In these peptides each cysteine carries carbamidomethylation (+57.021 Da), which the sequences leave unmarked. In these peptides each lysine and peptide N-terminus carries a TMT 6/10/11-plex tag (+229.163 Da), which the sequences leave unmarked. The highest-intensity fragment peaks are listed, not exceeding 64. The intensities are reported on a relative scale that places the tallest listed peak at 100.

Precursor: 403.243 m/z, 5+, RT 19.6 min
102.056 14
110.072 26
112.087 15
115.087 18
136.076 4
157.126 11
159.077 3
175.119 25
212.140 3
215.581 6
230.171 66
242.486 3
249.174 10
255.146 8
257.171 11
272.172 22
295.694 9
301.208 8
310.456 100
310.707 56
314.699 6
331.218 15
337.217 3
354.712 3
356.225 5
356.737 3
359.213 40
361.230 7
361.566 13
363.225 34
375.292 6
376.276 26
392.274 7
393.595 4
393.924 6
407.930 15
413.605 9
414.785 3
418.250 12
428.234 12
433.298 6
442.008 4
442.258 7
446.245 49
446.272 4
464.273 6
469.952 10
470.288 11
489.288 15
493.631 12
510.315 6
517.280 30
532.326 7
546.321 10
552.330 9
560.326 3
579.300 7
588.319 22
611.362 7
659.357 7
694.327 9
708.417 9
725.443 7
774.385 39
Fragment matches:
102.056 → Imm-E
112.087 → Imm-R-NH3
159.077 → int SA
175.119 → y1
230.171 → intact tag
242.486 → y6(3+)
255.146 → y2-NH3
272.172 → y2
314.699 → y5(2+)
331.218 → a1
354.712 → y6-NH3(2+)
359.213 → b1
363.225 → y6(2+)
413.605 → y8(3+)
418.250 → a2
428.234 → b2-H2O
446.245 → b2
489.288 → a3
510.315 → y4-NH3
517.280 → b3
560.326 → a4
588.319 → b4
611.362 → y5-NH3
659.357 → b5
708.417 → y6-NH3
725.443 → y6
774.385 → b6
Peptide matches:
#1 ESAAADKRPTVRPR (99%)
Elemental formula: C80[13C]8H152N26[15N]2O25
Explained intensity: 51%
Cleavages seen: 10 of 13
Neutral mass: 2011.179 Da
Residues whose order the peaks leave open: K7-R8, T10-R12

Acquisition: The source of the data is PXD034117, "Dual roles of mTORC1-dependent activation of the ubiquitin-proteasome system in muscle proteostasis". The biological material was derived from Mus musculus. Proteomics of mouse muscle with chronic mTORC1 stimulation through muscle-specific Tsc1 deletion, with or without PKB/Akt stimulation, compared with controls. The study tests how mTORC1 drives ubiquitin-proteasome system stimulation and muscle atrophy. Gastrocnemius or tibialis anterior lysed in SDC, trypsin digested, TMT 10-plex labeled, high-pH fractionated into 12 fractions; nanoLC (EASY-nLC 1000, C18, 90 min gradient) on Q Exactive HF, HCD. Cleaved with trypsin. Run on Q Exactive HF.